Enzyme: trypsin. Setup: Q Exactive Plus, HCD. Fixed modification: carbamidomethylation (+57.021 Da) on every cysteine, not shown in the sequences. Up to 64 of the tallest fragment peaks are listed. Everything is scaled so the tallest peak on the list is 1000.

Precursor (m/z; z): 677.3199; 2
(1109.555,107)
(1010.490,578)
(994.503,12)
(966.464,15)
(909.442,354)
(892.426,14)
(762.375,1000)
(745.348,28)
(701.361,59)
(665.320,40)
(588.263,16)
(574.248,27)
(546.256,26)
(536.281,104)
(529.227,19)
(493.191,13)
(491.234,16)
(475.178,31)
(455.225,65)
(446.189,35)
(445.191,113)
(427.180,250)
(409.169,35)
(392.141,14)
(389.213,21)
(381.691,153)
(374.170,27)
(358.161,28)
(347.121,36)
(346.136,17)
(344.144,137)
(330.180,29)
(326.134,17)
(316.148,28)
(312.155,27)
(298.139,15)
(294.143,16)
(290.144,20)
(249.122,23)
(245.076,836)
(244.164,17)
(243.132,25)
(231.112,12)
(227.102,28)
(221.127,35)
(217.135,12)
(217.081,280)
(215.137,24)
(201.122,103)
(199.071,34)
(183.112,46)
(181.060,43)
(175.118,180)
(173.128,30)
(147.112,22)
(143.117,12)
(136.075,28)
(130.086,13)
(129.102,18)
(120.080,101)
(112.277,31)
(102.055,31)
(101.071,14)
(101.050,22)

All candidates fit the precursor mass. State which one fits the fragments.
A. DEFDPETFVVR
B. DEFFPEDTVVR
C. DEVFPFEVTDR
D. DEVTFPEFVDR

Answer: D
Compare the matched b and y ions: 4 for A, 4 for B, 7 for C and 14 for D.

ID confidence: near certain, 99%
Annotation:
102.055 → imm E
120.080 → imm F
173.128 → int(VT-CO)
175.118 → y1
183.112 → int(VT-H2O)
201.122 → int(VT)
217.081 → a2
221.127 → int(TF-CO)
227.102 → int(PE)
231.112 → int(TF-H2O)
245.076 → b2
249.122 → int(TF)
290.144 → y2
316.148 → a3
326.134 → b3-H2O
344.144 → b3
374.170 → int(FPE)
381.691 → y6 2+
389.213 → y3
427.180 → b4-H2O
445.191 → b4
455.225 → y7 2+
536.281 → y4
574.248 → b5-H2O
588.263 → int(PEFVD)
665.320 → y5
745.348 → y6-NH3
762.375 → y6
909.442 → y7
1010.490 → y8
1109.555 → y9